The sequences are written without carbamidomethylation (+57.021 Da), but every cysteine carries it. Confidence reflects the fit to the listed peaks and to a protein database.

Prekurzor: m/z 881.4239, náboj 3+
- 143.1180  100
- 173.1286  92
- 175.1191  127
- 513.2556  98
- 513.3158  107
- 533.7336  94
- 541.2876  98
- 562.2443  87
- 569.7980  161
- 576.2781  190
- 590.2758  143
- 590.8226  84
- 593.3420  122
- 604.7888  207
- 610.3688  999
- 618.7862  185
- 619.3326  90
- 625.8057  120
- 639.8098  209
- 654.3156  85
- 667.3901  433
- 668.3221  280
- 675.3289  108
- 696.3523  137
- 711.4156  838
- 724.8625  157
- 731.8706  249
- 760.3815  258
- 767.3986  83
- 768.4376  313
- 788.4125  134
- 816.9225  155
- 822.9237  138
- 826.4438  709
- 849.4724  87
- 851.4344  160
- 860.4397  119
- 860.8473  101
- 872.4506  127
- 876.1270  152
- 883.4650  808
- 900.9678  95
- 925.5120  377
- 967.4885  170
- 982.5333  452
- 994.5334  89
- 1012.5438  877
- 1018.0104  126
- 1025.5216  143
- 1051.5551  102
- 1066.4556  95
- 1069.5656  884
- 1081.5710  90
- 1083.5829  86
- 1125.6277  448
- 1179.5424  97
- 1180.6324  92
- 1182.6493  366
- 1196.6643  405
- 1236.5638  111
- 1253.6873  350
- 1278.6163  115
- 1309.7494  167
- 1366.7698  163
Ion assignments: none
Call: none found

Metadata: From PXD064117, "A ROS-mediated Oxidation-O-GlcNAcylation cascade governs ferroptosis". The sample was prepared from Homo sapiens. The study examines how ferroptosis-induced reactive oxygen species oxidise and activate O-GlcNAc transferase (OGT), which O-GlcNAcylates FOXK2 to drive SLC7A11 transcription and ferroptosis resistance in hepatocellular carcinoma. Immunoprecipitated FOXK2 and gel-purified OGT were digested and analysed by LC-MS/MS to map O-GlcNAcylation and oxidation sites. Protein cleavage by trypsin. Fragmentation by HCD; spectra measured on Orbitrap Fusion Lumos.